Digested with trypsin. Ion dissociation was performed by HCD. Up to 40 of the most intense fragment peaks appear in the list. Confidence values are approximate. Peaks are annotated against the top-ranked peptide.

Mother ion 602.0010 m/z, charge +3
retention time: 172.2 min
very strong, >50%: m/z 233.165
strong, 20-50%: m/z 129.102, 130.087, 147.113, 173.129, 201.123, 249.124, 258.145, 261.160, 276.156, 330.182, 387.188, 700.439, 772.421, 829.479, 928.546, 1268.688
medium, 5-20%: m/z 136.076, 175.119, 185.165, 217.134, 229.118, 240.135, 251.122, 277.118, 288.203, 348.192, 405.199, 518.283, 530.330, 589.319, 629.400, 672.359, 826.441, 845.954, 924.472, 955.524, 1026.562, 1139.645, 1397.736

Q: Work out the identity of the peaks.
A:
- y1-H2O, 129.102
- y1-NH3, 130.087
- y1, 147.113
- SI-CO internal, 173.129
- SI internal, 201.123
- VE internal, 229.118
- a2, 233.165
- y2-H2O, 258.145
- b2, 261.160
- y2, 276.156
- b3-H2O, 330.182
- b3, 348.192
- y3-H2O, 387.188
- y3, 405.199
- y4, 518.283
- y5, 589.319
- y11^2+, 672.359
- y13^2+, 772.421
- y14^2+, 845.954

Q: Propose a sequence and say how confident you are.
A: IFSIVEQRLEALEEK 0.99

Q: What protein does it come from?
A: Histidine--tRNA ligase, cytoplasmic (HARS1, P12081), residues 389 to 403.